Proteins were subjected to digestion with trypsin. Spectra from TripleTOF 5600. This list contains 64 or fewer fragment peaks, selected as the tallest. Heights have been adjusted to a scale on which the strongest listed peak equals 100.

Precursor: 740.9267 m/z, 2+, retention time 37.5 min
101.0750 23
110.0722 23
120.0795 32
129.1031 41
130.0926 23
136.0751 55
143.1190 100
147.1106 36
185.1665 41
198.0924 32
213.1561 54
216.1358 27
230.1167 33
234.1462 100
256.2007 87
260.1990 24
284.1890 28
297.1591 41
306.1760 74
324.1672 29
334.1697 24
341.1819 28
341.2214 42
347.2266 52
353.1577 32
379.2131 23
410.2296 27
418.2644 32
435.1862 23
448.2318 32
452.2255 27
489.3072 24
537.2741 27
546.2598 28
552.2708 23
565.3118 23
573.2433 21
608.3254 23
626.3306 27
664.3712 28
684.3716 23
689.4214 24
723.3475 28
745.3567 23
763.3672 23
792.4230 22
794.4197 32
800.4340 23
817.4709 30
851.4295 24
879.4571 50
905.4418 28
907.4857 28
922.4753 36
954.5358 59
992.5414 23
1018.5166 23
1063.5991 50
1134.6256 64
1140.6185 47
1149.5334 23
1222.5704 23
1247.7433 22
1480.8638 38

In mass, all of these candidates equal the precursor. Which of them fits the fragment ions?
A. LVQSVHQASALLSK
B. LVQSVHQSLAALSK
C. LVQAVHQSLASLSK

Candidate B.

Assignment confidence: near certain, 99%
Fragment ions: 110.0722 is Imm-H | 129.1031 is y1-H2O | 147.1106 is y1 | 185.1665 is a2 | 213.1561 is b2 | 216.1358 is y2-H2O | 234.1462 is y2 | 324.1672 is int SVH | 341.2214 is b3 | 347.2266 is y3 | 410.2296 is b4-H2O | 418.2644 is y4 | 452.2255 is int QSVH | 489.3072 is y5 | 626.3306 is y12-NH3++ | 664.3712 is b6 | 684.3716 is y13++ | 689.4214 is y7 | 792.4230 is b7 | 800.4340 is y8-NH3 | 817.4709 is y8 | 879.4571 is b8 | 954.5358 is y9 | 992.5414 is b9 | 1063.5991 is b10 | 1134.6256 is b11 | 1140.6185 is y11